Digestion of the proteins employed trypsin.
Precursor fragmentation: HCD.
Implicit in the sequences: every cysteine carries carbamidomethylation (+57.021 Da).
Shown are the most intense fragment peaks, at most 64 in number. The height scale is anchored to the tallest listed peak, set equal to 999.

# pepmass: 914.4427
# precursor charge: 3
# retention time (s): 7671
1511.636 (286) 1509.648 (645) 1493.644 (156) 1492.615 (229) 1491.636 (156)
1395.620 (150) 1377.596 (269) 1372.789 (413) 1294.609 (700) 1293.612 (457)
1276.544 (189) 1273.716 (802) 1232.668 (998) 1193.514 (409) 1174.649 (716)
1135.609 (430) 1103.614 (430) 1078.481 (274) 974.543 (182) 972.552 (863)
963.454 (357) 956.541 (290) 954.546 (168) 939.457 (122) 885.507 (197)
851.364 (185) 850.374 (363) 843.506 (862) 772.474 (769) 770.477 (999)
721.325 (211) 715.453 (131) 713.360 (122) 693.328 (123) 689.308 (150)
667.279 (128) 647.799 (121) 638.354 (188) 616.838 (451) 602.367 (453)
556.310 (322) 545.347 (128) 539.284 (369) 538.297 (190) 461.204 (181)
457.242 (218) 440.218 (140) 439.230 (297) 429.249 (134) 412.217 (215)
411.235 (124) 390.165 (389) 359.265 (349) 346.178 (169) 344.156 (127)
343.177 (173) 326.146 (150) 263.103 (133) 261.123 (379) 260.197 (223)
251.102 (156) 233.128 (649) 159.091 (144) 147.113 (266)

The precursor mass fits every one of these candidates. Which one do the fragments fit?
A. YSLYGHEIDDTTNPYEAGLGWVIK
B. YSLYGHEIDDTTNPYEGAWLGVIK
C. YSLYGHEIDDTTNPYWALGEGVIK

Answer: A (YSLYGHEIDDTTNPYEAGLGWVIK). b and y ions matched to peaks: 20 for A, 17 for B and 15 for C.

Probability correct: 99%
Fragment assignments: 147.113 y1; 260.197 y2; 359.265 y3; 545.347 y4; 602.367 y5; 715.453 y6; 772.474 y7; 843.506 y8; 972.552 y9; 1135.609 y10; 1232.668 y11; 616.838 y11^2; 251.102 b2; 721.325 b6; 850.374 b7; 963.454 b8; 1078.481 b9; 1193.514 b10; 1395.620 b12; 1509.648 b13; 954.546 y9-18; 346.178 b3-18; 1276.544 b11-18; 1377.596 b12-18; 689.308 b12-18^2; 1491.636 b13-18; 1492.615 b13-17; 233.128 int(PY-28); 261.123 int(PY); 343.177 int(GWV); 390.165 int(PYE); 461.204 int(PYEA); 159.091 Imm-W